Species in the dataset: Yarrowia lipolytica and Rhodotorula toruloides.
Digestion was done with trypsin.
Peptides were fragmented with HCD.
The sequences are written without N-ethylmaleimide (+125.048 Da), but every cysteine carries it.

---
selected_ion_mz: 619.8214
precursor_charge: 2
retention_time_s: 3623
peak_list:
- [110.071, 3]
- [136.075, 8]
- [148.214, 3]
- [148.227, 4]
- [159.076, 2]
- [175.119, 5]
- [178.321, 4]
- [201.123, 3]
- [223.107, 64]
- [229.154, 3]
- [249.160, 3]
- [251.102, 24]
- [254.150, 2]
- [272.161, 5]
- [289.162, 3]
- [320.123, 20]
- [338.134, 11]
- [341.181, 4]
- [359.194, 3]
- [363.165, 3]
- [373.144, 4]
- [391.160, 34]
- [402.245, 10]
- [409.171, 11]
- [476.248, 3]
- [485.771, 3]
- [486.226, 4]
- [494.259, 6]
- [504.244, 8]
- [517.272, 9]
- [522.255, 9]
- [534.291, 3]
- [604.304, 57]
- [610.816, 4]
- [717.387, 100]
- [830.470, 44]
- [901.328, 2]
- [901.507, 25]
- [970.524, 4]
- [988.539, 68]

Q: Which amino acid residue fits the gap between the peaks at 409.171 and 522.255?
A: The separation is 113.084, consistent with leucine or isoleucine (L/I) at residue mass 113.084.

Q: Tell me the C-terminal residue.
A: Arginine (R).

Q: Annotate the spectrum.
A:
175.119 → y1
289.162 → y2
402.245 → y3
517.272 → y4
604.304 → y5
717.387 → y6
359.194 → y6++
830.470 → y7
901.507 → y8
988.539 → y9
251.102 → b2
338.134 → b3
409.171 → b4
522.255 → b5
970.524 → y9-H2O
485.771 → y9-H2O++
320.123 → b3-H2O
391.160 → b4-H2O
504.244 → b5-H2O
223.107 → a2
494.259 → a5
610.816 → parent-H2O++
159.076 → int(SA)
201.123 → int(LS)
254.150 → int(SAI-H2O)
272.161 → int(SAI)
136.075 → Imm-Y

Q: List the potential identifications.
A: SYSAILSDLNR
Confidence: almost certain, 99%

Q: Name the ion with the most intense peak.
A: At m/z 717.387 the ion is y6, which denotes the last 6 residues (LSDLNR), charge 1+.

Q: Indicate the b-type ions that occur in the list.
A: b2, b3, b4 and b5.

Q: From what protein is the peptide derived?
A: cAMP-dependent protein kinase regulatory subunit (Rt10032_c09g4007, A0A511KHZ3, Rhodotorula toruloides), residues 6 to 16; it is shared, with other genes numbering 1.

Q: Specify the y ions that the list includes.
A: y1, y2, y3, y4, y5, y6, y7, y8 and y9.